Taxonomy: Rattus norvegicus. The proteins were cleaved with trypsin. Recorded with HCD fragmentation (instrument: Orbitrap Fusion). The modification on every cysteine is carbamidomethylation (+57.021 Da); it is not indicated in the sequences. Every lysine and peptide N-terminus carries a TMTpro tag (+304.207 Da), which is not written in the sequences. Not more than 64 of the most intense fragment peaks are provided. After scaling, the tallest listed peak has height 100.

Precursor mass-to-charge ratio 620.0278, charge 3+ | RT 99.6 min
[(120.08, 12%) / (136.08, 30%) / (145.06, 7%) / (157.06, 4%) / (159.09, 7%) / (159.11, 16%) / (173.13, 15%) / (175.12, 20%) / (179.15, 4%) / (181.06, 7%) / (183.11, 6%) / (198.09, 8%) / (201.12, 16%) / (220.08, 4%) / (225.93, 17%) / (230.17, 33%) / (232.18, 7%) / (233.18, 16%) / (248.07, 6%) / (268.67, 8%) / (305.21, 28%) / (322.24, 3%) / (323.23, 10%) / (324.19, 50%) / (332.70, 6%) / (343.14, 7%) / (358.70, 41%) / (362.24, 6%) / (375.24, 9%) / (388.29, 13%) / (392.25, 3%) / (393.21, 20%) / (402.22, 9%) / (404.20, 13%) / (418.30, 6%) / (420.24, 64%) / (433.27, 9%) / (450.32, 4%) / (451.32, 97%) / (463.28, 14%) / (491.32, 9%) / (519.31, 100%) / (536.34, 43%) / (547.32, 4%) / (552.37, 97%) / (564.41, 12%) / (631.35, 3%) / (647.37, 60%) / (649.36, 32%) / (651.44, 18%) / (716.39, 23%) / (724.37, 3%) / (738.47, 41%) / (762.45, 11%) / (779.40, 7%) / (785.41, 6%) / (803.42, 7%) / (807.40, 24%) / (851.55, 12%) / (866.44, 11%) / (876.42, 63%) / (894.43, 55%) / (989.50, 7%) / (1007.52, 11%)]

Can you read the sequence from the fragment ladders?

In neutral form, the 3+ precursor at m/z 620.0278 has a mass of 1857.062 Da.

For the y series, read from the C-terminus and start from water plus a proton (19.018):
y1 451.32: +432.30 = K(+304.21)
y2 552.37: +101.05 = T
y3 651.44: +99.07 = V
y4 738.47: +87.03 = S
y5 851.55: +113.08 = L/I
End of the y ladder to MH+: 1006.52 = a gap of unknown composition

Here is the b series, read from the N-terminus and starting from a proton (1.007):
b1 420.24: +419.23 = D with the terminal +304.21
b2 519.31: +99.07 = V
b3 647.37: +128.06 = Q
b4 807.40: +160.03 = C(+57.02)
b5 894.43: +87.03 = S
b6 1007.52: +113.09 = L/I

The peptide assignment is DVQCSIISVTK, for which the calculated mass is 1857.053 Da. Note that the steps do not separate L from I.

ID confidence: 99%
Annotation: {"internal SI-28": 173.13, "internal SI-18": 183.11, "internal SI": 201.12, "internal CS-28": 220.08, "internal CS": 248.07, "cleaved tag": 305.21, "a1": 392.25, "b1": 420.24, "y1": 451.32, "a2": 491.32, "b2": 519.31, "y2": 552.37, "b3": 647.37, "y3": 651.44, "y4": 738.47, "a4": 779.40, "b4": 807.40, "y5": 851.55, "a5": 866.44, "b5-18": 876.42, "b5": 894.43, "b6-18": 989.50, "b6": 1007.52}